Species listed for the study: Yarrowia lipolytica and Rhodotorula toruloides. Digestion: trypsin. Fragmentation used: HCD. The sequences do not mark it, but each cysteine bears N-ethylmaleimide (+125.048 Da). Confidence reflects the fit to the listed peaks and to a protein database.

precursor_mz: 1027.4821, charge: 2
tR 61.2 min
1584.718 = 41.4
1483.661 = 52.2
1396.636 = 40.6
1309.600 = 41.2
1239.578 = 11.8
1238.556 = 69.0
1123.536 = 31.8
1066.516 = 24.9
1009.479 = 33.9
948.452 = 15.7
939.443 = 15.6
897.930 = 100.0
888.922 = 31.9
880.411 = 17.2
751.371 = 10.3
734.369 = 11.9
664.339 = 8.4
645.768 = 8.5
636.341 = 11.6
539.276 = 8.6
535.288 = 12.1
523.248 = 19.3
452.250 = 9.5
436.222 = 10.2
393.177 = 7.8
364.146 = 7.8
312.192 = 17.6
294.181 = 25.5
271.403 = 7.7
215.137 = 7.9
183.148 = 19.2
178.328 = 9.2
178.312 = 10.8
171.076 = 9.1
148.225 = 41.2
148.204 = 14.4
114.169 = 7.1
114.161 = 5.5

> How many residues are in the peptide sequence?
Its length is 21 residues.

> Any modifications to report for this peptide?
Yes. Modification(s): deamidation on N10.

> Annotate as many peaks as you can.
294.18 is int. TPL-H2O, 312.19 is int. TPL, 436.22 is y4, 452.25 is b5-H2O, 523.25 is y5, 636.34 is y6, 751.37 is y7, 880.41 is y8, 888.92 is y18-H2O^2+, 897.93 is y18^2+, 939.44 is y19-H2O^2+, 948.45 is y19^2+, 1066.52 is y10, 1123.54 is y11, 1238.56 is y12, 1309.60 is y13, 1396.64 is y14, 1483.66 is y15, 1584.72 is y16

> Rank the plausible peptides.
ASTPLTSSAN(deam)GSVEDLSSMAK - confident

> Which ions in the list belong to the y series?
y4, y5, y6, y7, y8, y10, y11, y12, y13, y14, y15, y16, y18 and y19.